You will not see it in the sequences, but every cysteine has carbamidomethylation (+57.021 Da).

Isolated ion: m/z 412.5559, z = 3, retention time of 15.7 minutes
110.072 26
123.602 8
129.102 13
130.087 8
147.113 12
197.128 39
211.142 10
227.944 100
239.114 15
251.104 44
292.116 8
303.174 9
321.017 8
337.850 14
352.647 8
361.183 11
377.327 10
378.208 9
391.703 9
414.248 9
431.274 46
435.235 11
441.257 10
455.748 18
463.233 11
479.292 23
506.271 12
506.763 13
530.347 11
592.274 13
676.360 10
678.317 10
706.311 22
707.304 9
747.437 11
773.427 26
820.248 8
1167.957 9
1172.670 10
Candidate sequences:
1) (pyro)-QLTHENVQRK (99%)
Modifications: cyclisation to pyroglutamate on the N-terminus; Explained intensity: 47%; Cleavages seen: 7 of 9; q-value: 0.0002; Residues whose order the peaks leave open: Q1-L2, Q8-R9
Fragment ions: 147.113 (y1); 431.274 (y3); 530.347 (y4); 773.427 (y6); 455.748 (y7++); 506.271 (y8++); 337.850 (y8+++); 463.233 (b4); 592.274 (b5); 706.311 (b6); 129.102 (y1-H2O); 130.087 (y1-NH3); 414.248 (y3-NH3); 197.128 (a2); 435.235 (a4); 239.114 (internal-TH); 110.072 (imm H)

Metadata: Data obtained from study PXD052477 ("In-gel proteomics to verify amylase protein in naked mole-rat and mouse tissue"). Species listed for the study: Mus musculus and Heterocephalus glaber. Conditions of this sample: extract: in-gel tryptic digest. Digestion enzyme: trypsin. For these measurements the instrument was Orbitrap Exploris 480 and fragmentation was done by HCD.